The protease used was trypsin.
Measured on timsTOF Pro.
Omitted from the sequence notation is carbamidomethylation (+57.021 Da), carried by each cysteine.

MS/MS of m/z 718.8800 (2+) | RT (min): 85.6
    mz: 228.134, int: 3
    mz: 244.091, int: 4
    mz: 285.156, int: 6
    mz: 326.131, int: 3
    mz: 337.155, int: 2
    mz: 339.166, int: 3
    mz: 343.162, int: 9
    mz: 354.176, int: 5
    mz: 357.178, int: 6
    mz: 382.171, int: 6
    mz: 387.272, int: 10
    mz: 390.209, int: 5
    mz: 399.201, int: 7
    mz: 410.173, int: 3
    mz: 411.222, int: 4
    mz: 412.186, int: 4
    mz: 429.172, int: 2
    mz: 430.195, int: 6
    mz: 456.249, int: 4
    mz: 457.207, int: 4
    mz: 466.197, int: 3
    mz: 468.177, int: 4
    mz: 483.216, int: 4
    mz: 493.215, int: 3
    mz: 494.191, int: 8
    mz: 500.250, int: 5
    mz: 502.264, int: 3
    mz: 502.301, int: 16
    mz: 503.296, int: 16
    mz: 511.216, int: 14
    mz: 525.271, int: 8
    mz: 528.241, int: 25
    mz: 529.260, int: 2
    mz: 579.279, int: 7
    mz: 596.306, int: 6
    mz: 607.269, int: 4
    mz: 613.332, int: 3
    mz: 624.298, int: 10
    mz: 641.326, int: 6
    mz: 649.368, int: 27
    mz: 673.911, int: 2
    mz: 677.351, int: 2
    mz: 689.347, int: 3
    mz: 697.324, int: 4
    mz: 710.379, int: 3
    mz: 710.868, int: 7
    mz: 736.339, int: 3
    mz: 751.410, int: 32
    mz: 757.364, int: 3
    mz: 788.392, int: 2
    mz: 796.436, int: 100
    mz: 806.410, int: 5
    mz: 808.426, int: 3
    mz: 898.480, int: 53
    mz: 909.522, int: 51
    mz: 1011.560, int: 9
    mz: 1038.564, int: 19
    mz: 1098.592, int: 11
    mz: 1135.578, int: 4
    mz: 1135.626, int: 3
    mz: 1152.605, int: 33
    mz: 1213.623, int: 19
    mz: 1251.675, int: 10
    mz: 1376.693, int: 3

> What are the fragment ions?
387.272 y3 +LVR, 502.301 y4 +D, 649.368 y5 +F, 796.436 y6 +F, 909.522 y7 +I, 1038.564 y8 +E, 1152.605 y9 +N, 1251.675 y10 +V, 285.156 b3 +ANV, 399.201 b4 +N, 528.241 b5 +E, 641.326 b6 +I, 788.392 b7 +F, 390.209 y6-NH3^2, 1135.578 y9-NH3, 382.171 b4-NH3, 511.216 b5-NH3, 624.298 b6-NH3, 500.250 a5, 613.332 a6, 244.091 int(NE), 339.166 int(NEI-H2O), 343.162 int(VNE), 357.178 int(NEI), 410.173 int(FFD), 456.249 int(VNEI), 457.207 int(NVNE)

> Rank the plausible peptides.
#1 ANVNEIFFDLVR (confidence 99%)

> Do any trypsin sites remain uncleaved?
No missed sites.

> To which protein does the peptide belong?
small monomeric GTPase (IZO911_LOCUS10009, A0A818UMQ2, Adineta steineri), residues 156 to 167; the same sequence is also encoded elsewhere (other genes: 3).

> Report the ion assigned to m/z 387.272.
The m/z 387.272 peak is y3, meaning the last 3 residues (LVR), charge 1+.

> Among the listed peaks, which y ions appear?
y3, y4, y5, y6, y7, y8, y9 and y10.